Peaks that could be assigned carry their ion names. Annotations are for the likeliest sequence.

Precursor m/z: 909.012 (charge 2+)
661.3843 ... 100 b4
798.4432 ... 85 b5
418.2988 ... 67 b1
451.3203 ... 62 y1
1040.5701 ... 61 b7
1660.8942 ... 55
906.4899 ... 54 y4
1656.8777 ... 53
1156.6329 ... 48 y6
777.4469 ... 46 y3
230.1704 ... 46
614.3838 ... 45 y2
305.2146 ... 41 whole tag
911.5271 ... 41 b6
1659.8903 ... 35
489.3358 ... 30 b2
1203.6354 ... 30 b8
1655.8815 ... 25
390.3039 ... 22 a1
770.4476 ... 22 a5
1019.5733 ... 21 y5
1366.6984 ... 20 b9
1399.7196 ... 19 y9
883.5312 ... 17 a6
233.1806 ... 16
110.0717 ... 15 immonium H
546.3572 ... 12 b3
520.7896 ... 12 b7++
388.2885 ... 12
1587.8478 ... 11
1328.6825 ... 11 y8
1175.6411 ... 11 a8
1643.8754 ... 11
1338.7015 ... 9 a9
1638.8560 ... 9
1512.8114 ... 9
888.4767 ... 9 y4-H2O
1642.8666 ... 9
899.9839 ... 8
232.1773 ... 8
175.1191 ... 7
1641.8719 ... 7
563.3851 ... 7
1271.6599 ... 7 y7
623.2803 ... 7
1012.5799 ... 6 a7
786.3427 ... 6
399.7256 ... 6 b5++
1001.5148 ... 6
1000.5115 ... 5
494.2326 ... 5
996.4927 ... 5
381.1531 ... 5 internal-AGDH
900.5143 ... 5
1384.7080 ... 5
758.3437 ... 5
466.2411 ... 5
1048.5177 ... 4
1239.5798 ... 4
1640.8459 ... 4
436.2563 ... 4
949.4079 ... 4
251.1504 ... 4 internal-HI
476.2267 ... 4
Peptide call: [+304.2071]-LAGDHIEYYK[+304.2071] [99%]
Modified residues: a TMTpro tag on the N-terminus and a TMTpro tag on K10
Monoisotopic mass: 1816.0016 Da
Matched intensity: 70%
Backbone bonds with an ion: 9 of 9
Protein's organism: Homo sapiens
Neutral mass: 1816.009 Da
Residues whose order the peaks leave open: none

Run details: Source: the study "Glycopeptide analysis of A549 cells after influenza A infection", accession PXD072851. Sample details: organism: Homo sapiens; influenza A virus; strain: A549; material: cells; fraction: F13. Digestion: trypsin. The data were collected using HCD fragmentation.